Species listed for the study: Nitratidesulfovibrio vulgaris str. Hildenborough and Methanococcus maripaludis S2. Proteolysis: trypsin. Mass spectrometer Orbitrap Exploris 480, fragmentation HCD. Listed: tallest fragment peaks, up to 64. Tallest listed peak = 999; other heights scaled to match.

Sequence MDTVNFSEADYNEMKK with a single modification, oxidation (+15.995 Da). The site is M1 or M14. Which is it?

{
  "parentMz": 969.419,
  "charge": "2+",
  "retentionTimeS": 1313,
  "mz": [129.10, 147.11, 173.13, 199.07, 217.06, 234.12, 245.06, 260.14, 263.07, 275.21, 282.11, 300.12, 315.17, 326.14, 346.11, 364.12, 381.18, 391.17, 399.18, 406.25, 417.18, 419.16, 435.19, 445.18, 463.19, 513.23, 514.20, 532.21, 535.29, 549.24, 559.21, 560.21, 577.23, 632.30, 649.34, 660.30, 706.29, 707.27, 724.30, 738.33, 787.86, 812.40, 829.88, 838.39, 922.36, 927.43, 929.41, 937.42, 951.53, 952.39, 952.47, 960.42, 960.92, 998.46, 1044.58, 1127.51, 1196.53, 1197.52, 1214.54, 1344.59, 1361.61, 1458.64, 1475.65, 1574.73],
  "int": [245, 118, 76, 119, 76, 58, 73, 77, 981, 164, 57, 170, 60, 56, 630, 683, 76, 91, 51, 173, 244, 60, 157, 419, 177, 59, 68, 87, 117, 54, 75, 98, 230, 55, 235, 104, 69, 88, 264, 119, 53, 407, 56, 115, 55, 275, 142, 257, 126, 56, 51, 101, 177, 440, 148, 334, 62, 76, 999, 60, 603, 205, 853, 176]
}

The ions b2 at 263.07, y10 at 1214.54 and y12 at 1475.65 fit M1 and not M14. Site: M1. Peptide: M[+15.9949]DTVNFSEADYNEMKK.

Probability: 0.99
Ions assigned: 129.10: y1-H2O, 147.11: y1, 199.07: b2-CH4SO, 245.06: b2-H2O, 260.14: internal-MK, 263.07: b2, 275.21: y2, 300.12: b3-CH4SO, 315.17: internal-TVN, 346.11: b3-H2O, 364.12: b3, 406.25: y3, 435.19: a4, 445.18: b4-H2O, 463.19: b4, 513.23: b5-CH4SO, 535.29: y4, 549.24: a5, 559.21: b5-H2O, 560.21: b5-NH3, 577.23: b5, 632.30: y5-NH3, 649.34: y5, 660.30: b6-CH4SO, 706.29: b6-H2O, 707.27: b6-NH3, 724.30: b6, 738.33: y12++, 787.86: y13++, 812.40: y6, 829.88: y14-NH3++, 838.39: y14++, 922.36: b8-H2O, 927.43: y7, 937.42: parent-CH4SO++, 960.42: parent-H2O++, 960.92: parent-NH3++, 998.46: y8, 1127.51: y9, 1196.53: y10-H2O, 1197.52: y10-NH3, 1214.54: y10, 1361.61: y11, 1458.64: y12-NH3, 1475.65: y12, 1574.73: y13